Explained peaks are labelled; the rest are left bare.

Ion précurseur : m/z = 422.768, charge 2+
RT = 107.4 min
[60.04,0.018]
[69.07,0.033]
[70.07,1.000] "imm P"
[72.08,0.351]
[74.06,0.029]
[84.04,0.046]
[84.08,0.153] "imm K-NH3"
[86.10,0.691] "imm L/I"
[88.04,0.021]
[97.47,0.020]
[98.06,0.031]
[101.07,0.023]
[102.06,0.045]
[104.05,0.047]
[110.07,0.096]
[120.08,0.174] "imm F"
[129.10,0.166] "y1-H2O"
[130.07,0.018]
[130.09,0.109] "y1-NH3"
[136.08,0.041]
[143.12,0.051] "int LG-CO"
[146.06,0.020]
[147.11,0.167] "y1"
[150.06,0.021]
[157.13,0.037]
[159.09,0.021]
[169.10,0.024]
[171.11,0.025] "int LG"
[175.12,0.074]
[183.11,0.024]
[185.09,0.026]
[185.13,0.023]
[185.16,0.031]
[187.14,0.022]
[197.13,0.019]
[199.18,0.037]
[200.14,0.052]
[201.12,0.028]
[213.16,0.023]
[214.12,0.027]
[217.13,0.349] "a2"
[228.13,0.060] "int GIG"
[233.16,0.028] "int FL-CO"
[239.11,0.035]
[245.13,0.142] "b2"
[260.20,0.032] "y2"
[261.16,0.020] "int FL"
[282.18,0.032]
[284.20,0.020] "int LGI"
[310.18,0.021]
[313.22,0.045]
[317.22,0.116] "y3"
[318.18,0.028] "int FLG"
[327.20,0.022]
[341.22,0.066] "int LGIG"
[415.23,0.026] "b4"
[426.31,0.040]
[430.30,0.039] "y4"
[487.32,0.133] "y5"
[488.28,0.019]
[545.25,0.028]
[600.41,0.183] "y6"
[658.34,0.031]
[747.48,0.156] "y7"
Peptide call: PFLGIGLK
Conf.: 0.99
Monoisotopic mass: 843.5218 Da
Cleavages seen: 7 of 7
From protein: Importin subunit beta-1 (Kpnb1, P70168)
Location: 652-659
Protein's organism: Mus musculus
Residues the ladder does not order: none

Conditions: The sample is from Mus musculus. Proteins were proteolysed with trypsin. The spectra come from Q Exactive Plus, and fragmentation was by HCD.